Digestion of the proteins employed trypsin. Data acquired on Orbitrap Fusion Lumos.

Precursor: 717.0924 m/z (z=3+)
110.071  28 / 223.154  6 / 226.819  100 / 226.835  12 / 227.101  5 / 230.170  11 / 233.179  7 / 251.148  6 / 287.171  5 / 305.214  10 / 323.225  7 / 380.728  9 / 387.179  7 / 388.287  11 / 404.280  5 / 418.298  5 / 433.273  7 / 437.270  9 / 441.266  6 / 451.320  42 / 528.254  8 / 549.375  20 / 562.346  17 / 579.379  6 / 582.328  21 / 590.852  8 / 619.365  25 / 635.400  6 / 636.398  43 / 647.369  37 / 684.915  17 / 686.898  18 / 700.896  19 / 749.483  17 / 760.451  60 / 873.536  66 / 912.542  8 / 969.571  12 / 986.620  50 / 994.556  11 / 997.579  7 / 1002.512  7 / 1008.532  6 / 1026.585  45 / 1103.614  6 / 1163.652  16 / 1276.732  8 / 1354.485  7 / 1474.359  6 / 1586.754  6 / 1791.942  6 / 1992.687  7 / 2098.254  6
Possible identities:
#1 [+304.2071]-QVDLIIHGGYLGQK[+304.2071] | 99%
Mods: a TMTpro tag on the N-terminus and a TMTpro tag on K14; Formula: C86[13C]14H163N21[15N]4O26; Calculated monoisotopic mass: 2148.2552 Da; Precursor mass error: +0.1 ppm; Intensity explained: 64%; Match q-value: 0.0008
Peak identities: 110.071 is immonium H; 223.154 is internal IH-CO; 251.148 is internal IH; 305.214 is tag ion; 433.273 is b1; 451.320 is y1; 562.346 is b7++; 579.379 is y2; 582.328 is y8++; 590.852 is b8++; 619.365 is b9++; 636.398 is y3; 647.369 is b3; 686.898 is y10-NH3++; 700.896 is b10++; 749.483 is y4; 760.451 is b4; 873.536 is b5; 912.542 is y5; 969.571 is y6; 986.620 is b6; 1026.585 is y7; 1163.652 is y8; 1276.732 is y9